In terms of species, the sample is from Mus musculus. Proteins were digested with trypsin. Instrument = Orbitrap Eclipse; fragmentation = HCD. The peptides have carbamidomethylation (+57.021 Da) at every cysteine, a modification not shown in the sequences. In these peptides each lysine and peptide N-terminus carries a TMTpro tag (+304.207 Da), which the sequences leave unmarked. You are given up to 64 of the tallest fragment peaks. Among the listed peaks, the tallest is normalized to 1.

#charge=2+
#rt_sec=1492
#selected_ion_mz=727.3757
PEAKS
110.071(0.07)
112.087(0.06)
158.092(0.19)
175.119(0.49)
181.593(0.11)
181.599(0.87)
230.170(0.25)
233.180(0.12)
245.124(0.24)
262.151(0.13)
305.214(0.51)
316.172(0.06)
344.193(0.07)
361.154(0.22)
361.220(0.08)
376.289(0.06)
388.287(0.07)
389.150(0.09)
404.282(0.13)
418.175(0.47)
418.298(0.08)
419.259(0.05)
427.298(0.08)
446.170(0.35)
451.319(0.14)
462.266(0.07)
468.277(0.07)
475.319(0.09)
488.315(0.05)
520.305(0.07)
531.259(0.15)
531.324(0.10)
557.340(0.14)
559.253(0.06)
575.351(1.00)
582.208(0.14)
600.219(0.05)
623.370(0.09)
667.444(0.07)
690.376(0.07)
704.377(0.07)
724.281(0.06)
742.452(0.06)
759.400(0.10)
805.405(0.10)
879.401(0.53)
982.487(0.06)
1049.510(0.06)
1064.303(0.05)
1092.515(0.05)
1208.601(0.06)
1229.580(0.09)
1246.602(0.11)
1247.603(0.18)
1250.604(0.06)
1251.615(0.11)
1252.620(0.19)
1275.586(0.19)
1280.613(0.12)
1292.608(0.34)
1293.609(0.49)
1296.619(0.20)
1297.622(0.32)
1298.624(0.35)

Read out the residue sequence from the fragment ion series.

Given a precursor m/z of 727.3757 and a charge of 2+, the neutral mass equals 1452.737 Da.

y ions read from the C-terminal end; the starting point is water plus a proton (19.018):
y1 175.119: +156.101 = R
y2 262.151: +87.032 = S
y3 361.220: +99.069 = V
y4 462.266: +101.046 = T
y5 575.351: +113.085 = L/I
y6 690.376: +115.025 = D
y7 805.405: +115.029 = a mass that would fit D
y? 1092.515: +287.110 = tentatively T + W, order unknown
MH+ - last y ion: 361.23 = G with the terminal +304.21

b series, N-terminal residue first, counted from a proton (1.007):
b? 419.259: +418.252 = a mass that would fit N, or G + G, after taking off the terminal +304.21
b? 520.305: +101.046 = T
b? 879.401: +359.096 = an unread stretch

From b 419.259, y 1092.515 and the neutral mass: 57.02 = G
From b 520.305, y 805.405 and the neutral mass: 129.04 = E

That gives GGTE<115.029>DLTVSR; these steps do not settle the rest. L is written for L/I.

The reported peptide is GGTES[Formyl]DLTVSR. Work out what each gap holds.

115.029 Da is S[Formyl], whose residues add up to 115.027.
Peptide mass: 1452.738 Da (calculated).

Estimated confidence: 90%
Peak annotations:
112.087: immonium R-NH3
158.092: y1-NH3
175.119: y1
245.124: y2-NH3
262.151: y2
305.214: whole tag
344.193: y3-NH3
361.220: y3
419.259: b2
462.266: y4
520.305: b3
557.340: y5-H2O
575.351: y5
690.376: y6
805.405: y7
879.401: b6
1092.515: y10